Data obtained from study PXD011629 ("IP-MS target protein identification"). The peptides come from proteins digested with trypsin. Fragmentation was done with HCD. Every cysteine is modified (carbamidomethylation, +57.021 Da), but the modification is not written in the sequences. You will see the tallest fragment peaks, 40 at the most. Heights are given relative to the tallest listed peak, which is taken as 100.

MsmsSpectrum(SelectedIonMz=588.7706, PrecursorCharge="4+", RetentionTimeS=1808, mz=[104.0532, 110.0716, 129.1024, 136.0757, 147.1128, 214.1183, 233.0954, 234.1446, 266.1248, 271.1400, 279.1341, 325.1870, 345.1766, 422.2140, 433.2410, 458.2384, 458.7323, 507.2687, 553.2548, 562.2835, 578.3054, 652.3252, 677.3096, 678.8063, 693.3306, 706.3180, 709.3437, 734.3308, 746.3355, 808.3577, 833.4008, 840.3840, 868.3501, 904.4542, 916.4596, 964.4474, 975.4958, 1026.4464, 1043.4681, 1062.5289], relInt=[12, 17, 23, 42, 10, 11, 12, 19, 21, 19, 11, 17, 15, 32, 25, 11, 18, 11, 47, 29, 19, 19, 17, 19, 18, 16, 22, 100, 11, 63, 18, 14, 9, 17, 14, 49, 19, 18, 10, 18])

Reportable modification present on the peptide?
Yes. Present: deamidation on Q10.

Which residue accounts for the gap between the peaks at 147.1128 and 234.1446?
The match is serine (S): gap 87.0318, residue mass 87.0320.

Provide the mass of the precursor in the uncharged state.
That works out to 2351.053 Da: (m/z − 1.00728) × 4.

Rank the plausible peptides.
HQGVMVGMGQ[Deamidated]KDSYVGDEAQSK - high

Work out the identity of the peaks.
- y1, 147.1128
- y2, 234.1446
- y4, 433.2410
- y5, 562.2835
- y6, 677.3096
- y7, 734.3308
- y8, 833.4008
- b2, 266.1248
- b4, 422.2140
- b5, 553.2548
- b6, 652.3252
- b7, 709.3437
- b8, 840.3840
- b10, 1026.4464
- b13(2+), 678.8063
- y1-18, 129.1024
- y3-17, 345.1766
- imm M, 104.0532
- imm H, 110.0716
- imm Y, 136.0757

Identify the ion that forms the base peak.
The ion at m/z 734.3308 is y7, corresponding to the last 7 residues (GDEAQSK), charge 1+.

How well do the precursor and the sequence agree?
Using the theoretical m/z of 588.7703, one obtains an error of +0.5 ppm.

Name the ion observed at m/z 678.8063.
m/z: 678.8063 | Ion: b13(2+) | Description: the first 13 residues (HQGVMVGMGQKDS), charge 2+

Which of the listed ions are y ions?
y1, y2, y4, y5, y6, y7 and y8.